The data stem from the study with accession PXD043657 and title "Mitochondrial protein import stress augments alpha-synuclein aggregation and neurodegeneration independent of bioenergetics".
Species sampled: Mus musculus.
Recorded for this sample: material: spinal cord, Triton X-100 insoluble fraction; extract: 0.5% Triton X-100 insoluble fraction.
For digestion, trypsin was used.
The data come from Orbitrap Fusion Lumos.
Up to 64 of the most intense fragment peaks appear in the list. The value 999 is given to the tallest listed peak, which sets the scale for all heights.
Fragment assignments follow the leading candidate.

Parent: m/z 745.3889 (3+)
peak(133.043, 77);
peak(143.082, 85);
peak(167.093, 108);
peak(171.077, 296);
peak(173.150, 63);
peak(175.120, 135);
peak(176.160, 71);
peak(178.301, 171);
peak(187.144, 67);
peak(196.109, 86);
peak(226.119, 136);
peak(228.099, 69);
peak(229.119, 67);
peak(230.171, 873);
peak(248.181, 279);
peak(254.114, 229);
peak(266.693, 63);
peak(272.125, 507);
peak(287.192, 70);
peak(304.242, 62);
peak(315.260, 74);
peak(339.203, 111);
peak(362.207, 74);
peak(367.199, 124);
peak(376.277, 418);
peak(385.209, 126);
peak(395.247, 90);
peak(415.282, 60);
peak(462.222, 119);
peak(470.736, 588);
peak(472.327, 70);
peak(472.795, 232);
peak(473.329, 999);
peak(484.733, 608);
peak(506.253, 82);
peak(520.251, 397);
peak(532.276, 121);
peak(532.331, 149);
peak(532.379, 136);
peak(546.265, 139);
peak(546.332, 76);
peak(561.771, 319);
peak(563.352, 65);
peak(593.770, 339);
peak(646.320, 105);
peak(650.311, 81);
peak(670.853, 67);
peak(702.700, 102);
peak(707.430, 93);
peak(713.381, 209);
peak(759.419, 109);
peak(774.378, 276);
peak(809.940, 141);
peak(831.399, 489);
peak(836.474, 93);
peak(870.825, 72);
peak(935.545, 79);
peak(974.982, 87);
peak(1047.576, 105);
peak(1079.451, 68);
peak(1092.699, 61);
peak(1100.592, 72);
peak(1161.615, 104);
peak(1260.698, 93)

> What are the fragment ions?
376.277 y1; 473.329 y2; 707.430 y4; 836.474 y5; 935.545 y6; 532.276 b3; 646.320 b5; 774.378 b6; 831.399 b7; 484.733 b8 2+; 520.251 b9 2+; 593.770 b10 2+; 650.311 b11 2+; 362.207 a1; 133.043 imm. C(cam); 230.171 tag ion

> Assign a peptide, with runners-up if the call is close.
[TMT6plex]-C[Carbamidomethyl]AAGGQGHAM[Oxidation]IVEAYPK[TMT6plex], 0.99